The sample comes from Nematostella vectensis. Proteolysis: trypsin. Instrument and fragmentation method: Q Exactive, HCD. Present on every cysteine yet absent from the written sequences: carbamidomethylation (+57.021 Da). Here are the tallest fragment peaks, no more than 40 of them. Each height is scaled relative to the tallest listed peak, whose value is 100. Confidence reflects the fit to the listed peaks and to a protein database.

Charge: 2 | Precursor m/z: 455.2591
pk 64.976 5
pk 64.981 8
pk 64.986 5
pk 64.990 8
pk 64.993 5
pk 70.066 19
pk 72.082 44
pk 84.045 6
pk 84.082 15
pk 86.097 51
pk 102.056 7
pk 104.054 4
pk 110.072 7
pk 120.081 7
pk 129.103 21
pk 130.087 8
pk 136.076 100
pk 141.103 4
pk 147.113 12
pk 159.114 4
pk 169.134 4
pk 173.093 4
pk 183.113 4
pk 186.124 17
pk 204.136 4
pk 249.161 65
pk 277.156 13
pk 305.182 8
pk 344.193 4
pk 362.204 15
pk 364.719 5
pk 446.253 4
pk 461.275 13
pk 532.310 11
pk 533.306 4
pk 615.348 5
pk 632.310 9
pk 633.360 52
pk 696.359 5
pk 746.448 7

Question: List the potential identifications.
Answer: YLTAVGTGK
P(correct): 99%

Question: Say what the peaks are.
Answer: 136.076 (imm(Y)) | 249.161 (a2) | 633.360 (y7) | 86.097 (imm(L/I)) | 72.082 (imm(V)) | 129.103 (y1-18) | 186.124 (y2-18) | 84.082 (imm(K-17)) | 362.204 (y4) | 277.156 (b2) | 461.275 (y5) | 147.113 (y1) | 532.310 (y6) | 130.087 (y1-17) | 305.182 (y3) | 746.448 (y8) | 615.348 (y7-18) | 364.719 (y8-18^2+) | 204.136 (y2) | 344.193 (y4-18) | 173.093 (y4-17^2+) | 446.253 (precursor-18^2+)

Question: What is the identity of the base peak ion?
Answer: The peak at m/z 136.076 is assigned to imm(Y), which represents the immonium ion of tyrosine.

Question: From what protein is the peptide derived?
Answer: Fascin (NEMVEDRAFT_v1g182068, A7RUD3), residues 218 to 226.